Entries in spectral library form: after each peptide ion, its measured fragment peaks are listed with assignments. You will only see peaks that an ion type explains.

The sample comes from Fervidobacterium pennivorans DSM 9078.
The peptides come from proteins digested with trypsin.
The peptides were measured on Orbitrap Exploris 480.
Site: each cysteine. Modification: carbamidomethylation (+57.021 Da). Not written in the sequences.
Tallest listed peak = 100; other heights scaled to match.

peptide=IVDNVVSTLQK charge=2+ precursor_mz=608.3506
129.102	23	y(1)-H2O
130.086	9	y(1)-NH3
147.113	16	y(1)
185.165	100	a(2)
186.123	3	int NV-CO
187.108	3	int VS
213.159	29	b(2)
214.119	3	int NV
215.102	3	int VD
230.077	14	int DN
242.150	5	int LQ
257.161	6	y(2)-H2O
258.144	11	y(2)-NH3
275.171	12	y(2)
328.187	9	b(3)
329.146	22	int VDN
388.255	10	y(3)
400.218	4	int NVVS
425.198	4	b(4)-NH3
428.213	14	int VDNV
430.229	3	int STLQ
442.228	7	b(4)
489.304	10	y(4)
513.302	3	a(5)
524.270	3	b(5)-NH3
541.297	7	b(5)
576.334	33	y(5)
675.403	46	y(6)
774.470	11	y(7)
888.512	14	y(8)
985.534	3	y(9)-H2O
986.517	10	y(9)-NH3
1003.540	58	y(9)
1085.578	3	y(10)-NH3
1102.609	12	y(10)
P(correct): 99%

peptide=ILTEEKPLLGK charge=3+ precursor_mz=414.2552
129.102	70	y(1)-H2O
130.087	14	y(1)-NH3
147.113	25	y(1)
186.124	12	y(2)-H2O
199.180	100	a(2)
204.134	36	y(2)
227.176	26	b(2)
317.217	17	y(3)
324.229	6	int PLL
360.139	6	int TEE
383.746	6	y(7)-H2O^2
448.266	15	y(8)-H2O^2
448.760	9	y(8)-NH3^2
507.796	24	y(9)^2
527.355	38	y(5)
564.338	8	y(10)^2
655.443	8	y(6)
784.492	22	y(7)
811.455	6	b(7)
913.541	14	y(8)
1014.588	6	y(9)
P(correct): 99%

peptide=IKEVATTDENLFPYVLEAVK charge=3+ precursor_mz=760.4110
120.081	71	immonium F
129.102	28	y(1)-H2O
130.086	4	y(1)-NH3
136.076	6	immonium Y
147.113	7	y(1)
200.140	3	int NL-CO
217.082	3	int TD
228.134	3	int NL
233.128	11	int PY-CO
242.186	5	b(2)
261.123	14	int PY
314.173	3	int LEA
317.218	6	y(3)
359.120	3	int DEN
360.191	16	int PYV
371.229	3	b(3)
413.238	3	int VLEA
428.250	3	y(4)-H2O
446.260	8	y(4)
459.768	25	y(8)^2
470.298	4	b(4)
473.276	5	int PYVL
533.308	4	y(9)^2
541.332	5	b(5)
551.274	5	b(10)^2
559.346	12	y(5)
602.317	9	int PYVLE
642.383	3	b(6)
658.415	13	y(6)
673.354	20	int PYVLEA
821.477	16	y(7)
858.457	6	b(8)
918.528	100	y(8)
987.496	7	b(9)
1019.516	8	y(18)^2
1065.596	19	y(9)
1101.541	28	b(10)
1214.626	16	b(11)
1361.687	3	b(12)
P(correct): 99%

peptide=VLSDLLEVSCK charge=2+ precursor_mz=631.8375
129.102	83	y(1)-H2O
130.086	13	y(1)-NH3
147.113	30	y(1)
185.165	100	a(2)
213.160	34	b(2)
307.144	18	y(2)
316.151	21	int LSD
394.175	30	y(3)
415.220	6	b(4)
429.231	7	int LSDL
493.243	19	y(4)
604.281	7	y(5)-H2O
622.285	23	y(5)
735.370	21	y(6)
848.460	9	y(7)
1050.514	59	y(9)
1163.593	10	y(10)
P(correct): 99%